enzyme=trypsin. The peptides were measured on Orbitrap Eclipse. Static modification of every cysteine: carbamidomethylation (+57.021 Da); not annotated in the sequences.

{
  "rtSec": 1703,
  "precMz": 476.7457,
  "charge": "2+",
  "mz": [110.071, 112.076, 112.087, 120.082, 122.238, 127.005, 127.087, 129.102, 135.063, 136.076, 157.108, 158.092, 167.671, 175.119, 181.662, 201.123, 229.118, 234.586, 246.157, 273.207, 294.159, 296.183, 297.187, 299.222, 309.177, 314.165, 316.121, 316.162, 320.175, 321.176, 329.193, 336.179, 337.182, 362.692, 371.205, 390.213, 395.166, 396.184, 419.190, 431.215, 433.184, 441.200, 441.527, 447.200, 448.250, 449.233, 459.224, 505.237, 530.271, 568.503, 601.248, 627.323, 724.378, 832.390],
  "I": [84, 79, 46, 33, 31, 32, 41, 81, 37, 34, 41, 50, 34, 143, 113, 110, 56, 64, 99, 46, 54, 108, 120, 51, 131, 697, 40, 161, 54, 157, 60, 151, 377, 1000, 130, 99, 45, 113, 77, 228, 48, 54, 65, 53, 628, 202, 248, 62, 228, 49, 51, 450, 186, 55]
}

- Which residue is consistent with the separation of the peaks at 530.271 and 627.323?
  The match is proline (P): gap 97.052, residue mass 97.053.

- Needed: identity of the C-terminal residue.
  Arginine [R].

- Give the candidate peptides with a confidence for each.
  VEPPGGSPGR - 98%

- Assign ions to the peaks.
  112.087: Imm-R-NH3, 157.108: y1-H2O, 158.092: y1-NH3, 175.119: y1, 201.123: a2, 229.118: b2, 314.165: y7++, 329.193: y3, 362.692: y8++, 530.271: y6, 627.323: y7, 724.378: y8

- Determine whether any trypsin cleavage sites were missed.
  No missed cleavages.